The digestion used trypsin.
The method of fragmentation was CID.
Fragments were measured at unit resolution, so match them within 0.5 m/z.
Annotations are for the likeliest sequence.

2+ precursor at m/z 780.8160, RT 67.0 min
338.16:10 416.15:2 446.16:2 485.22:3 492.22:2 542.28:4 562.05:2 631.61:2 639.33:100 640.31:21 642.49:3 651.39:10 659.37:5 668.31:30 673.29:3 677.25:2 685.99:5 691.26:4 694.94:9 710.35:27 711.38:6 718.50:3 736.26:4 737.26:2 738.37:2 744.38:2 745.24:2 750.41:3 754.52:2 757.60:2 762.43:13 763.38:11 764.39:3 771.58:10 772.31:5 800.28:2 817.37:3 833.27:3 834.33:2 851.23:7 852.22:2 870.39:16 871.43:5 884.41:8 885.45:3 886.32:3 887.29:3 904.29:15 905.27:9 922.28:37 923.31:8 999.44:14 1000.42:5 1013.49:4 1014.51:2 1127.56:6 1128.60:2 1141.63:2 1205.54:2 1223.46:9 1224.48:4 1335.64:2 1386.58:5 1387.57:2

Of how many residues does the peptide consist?
13 amino acid residues.

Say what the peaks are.
- y2, 338.16
- b4-H2O, 416.15
- y3, 485.22
- y4, 542.28
- b5, 562.05
- y5, 639.33
- y5 13C, 640.31
- y10^2+, 651.39
- b6-H2O, 673.29
- b6, 691.26
- y11^2+, 694.94
- y6, 710.35
- y6 13C, 711.38
- precursor-H2O^2+, 771.58
- b7-H2O, 833.27
- b7, 851.23
- b7 13C, 852.22
- y7, 870.39
- y7 13C, 871.43
- b8-H2O, 904.29
- b8, 922.28
- b8 13C, 923.31
- y8, 999.44
- y8 13C, 1000.42
- y9, 1127.56
- y9 13C, 1128.60
- b11, 1223.46
- b11 13C, 1224.48
- b12, 1386.58
- b12 13C, 1387.57

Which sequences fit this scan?
GDSC(pam)QEC(cam)APGFYR
Match probability: 90%

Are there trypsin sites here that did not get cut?
Count: 0.

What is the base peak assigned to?
What appears at m/z 639.33 is y5, namely the last 5 residues (PGFYR), charge 1+.